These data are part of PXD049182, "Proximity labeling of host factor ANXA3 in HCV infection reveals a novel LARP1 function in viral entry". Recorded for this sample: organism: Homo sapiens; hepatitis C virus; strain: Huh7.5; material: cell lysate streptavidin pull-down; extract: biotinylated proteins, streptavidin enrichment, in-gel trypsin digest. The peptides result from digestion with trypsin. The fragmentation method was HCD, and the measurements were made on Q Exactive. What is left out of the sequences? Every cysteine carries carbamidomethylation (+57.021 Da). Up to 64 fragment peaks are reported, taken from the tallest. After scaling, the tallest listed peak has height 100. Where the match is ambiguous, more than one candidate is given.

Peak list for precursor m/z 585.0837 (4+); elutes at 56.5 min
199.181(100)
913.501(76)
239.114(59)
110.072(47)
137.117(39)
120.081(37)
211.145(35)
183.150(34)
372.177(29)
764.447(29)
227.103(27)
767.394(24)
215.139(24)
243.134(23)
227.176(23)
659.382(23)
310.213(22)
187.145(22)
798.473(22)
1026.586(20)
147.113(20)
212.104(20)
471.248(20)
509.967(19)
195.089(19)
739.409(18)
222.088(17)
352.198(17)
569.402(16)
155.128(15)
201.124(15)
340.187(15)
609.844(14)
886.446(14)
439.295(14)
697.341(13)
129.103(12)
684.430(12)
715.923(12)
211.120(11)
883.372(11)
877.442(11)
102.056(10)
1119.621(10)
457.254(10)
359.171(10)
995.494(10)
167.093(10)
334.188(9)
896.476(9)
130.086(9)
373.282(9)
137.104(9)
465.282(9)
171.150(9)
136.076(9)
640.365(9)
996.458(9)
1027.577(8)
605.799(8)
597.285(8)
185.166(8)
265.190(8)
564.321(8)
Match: IEEVPELPLVVEDK(+8)VEGYK(+8)K(+8) (very strong)
Mods: a heavy SILAC label on K14, a heavy SILAC label on K19 and a heavy SILAC label on K20
Calculated monoisotopic mass: 2336.2941 Da
Precursor mass error: +4.9 ppm
Explained intensity: 23%
Source protein: Large ribosomal subunit protein uL4 (RPL4, P36578)
Residues: 144-163
Order taken from the database: I1-E2, P5-E6, V11-V15, E16-K19
Assigned peaks:
199.181(100) [?]
913.501(76) [?]
239.114(59) [?]
110.072(47) [?]
137.117(39) [y1-H2O]
120.081(37) [?]
211.145(35) [?]
183.150(34) [?]
372.177(29) [b3]
764.447(29) [y13^2]
227.103(27) [?]
767.394(24) [?]
215.139(24) [a2]
243.134(23) [b2]
227.176(23) [?]
659.382(23) [y11^2]
310.213(22) [?]
187.145(22) [?]
798.473(22) [?]
1026.586(20) [?]
147.113(20) [?]
212.104(20) [?]
471.248(20) [b4]
509.967(19) [y13^3]
195.089(19) [?]
739.409(18) [?]
222.088(17) [?]
352.198(17) [?]
569.402(16) [?]
155.128(15) [y1]
201.124(15) [?]
340.187(15) [?]
609.844(14) [y10^2]
886.446(14) [?]
439.295(14) [?]
697.341(13) [b6]
129.103(12) [?]
684.430(12) [?]
715.923(12) [y12^2]
211.120(11) [?]
883.372(11) [?]
877.442(11) [?]
102.056(10) [E immonium]
1119.621(10) [?]
457.254(10) [?]
359.171(10) [?]
995.494(10) [?]
167.093(10) [?]
334.188(9) [?]
896.476(9) [?]
130.086(9) [?]
373.282(9) [?]
137.104(9) [?]
465.282(9) [?]
171.150(9) [?]
136.076(9) [Y immonium]
640.365(9) [y5]
996.458(9) [?]
1027.577(8) [?]
605.799(8) [?]
597.285(8) [?]
185.166(8) [?]
265.190(8) [?]
564.321(8) [?]